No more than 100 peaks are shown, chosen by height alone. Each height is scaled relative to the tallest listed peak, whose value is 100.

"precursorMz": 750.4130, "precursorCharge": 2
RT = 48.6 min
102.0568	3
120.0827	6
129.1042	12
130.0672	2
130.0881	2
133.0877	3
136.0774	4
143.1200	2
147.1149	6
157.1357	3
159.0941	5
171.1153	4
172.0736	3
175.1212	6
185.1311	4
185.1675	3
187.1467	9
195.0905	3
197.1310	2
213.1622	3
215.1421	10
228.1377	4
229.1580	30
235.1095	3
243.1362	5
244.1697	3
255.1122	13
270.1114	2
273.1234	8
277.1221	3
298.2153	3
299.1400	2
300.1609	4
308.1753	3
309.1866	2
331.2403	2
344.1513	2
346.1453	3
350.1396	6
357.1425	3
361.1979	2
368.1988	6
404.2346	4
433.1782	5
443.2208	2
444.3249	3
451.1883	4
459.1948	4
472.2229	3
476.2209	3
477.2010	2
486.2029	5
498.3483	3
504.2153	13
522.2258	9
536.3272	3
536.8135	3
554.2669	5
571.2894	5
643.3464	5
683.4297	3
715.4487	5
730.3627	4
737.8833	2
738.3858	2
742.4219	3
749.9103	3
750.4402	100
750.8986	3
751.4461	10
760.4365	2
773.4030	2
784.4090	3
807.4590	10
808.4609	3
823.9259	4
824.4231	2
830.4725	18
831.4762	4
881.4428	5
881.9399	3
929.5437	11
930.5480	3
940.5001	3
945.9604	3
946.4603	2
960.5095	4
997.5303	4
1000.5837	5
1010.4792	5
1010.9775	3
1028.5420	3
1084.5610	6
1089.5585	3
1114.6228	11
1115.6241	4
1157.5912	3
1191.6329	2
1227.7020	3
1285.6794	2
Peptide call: NGTINAVN(+0.98)GVDLAIK
P(correct): 99%
Alternative assignments: none close
Modifications: deamidation on N8; Molecular formula: C64H110N18O23; Monoisotopic mass: 1498.7991 Da; Error: +8.2 ppm; Matched intensity: 24%; Backbone bonds with an ion: 10 of 14; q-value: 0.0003; Protein match: Methionine ABC transporter ATP-binding protein (CKN69_05625, A0A2R8A2X3); Organism: Carnobacterium divergens; Order taken from the database: N1-G2, G9-D11, A13-I14
Ions assigned:
m/z 129.10: y1-H2O
m/z 130.09: y1-NH3
m/z 147.11: y1
m/z 172.07: b2
m/z 255.11: b3-H2O
m/z 273.12: b3
m/z 298.22: internal LAI
m/z 300.16: internal DLA
m/z 331.24: y3
m/z 368.20: b4-H2O
m/z 444.32: y4
m/z 554.27: b6-NH3
m/z 571.29: b6
m/z 715.45: y7
m/z 830.47: y8
m/z 831.48: y8+i
m/z 929.54: y9
m/z 930.55: y9+i
m/z 1000.58: y10
m/z 1114.62: y11
m/z 1115.62: y11+i
m/z 1227.70: y12

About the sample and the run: Recorded for this sample: material: bacterial cells; medium: meat simulation medium; time: exponential growth phase. The proteins were cleaved with trypsin. The measurements used Q Exactive HF-X as the mass spectrometer and HCD for fragmentation.